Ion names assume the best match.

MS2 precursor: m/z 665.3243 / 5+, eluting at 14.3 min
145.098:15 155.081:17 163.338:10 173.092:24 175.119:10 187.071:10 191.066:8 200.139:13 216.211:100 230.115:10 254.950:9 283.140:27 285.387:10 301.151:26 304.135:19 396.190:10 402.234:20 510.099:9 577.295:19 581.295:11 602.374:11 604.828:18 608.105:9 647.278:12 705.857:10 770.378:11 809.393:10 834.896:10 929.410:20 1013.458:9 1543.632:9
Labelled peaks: b3-H2O 283.140, b3 301.151, b2 173.092, y5 577.295, y11++ 604.828, b2-H2O 155.081, a2 145.098, y14++ 770.378, y15++ 834.896, y1 175.119, y13++ 705.857
First choice: ATQVGEKPAKDESANQEESDARVPAHSESVR 90%
Modifications: none
Molecular formula: C135H220N44O54
Matched intensity: 37%
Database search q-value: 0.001
Taxon: Bos taurus
Measured neutral mass: 3321.585 Da
Order not shown by the fragments: A1-T2, V4-Q16, S19-D20, A21-H26, S27-V30

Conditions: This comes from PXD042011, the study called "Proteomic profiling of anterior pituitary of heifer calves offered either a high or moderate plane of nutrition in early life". Material from Bos taurus was analysed. Conditions of this sample: material: anterior pituitary; treatment: high plane of nutrition; time: 21 weeks of age. The protease used was trypsin. Mass spectrometer: Q Exactive HF. Fragmentation method: HCD.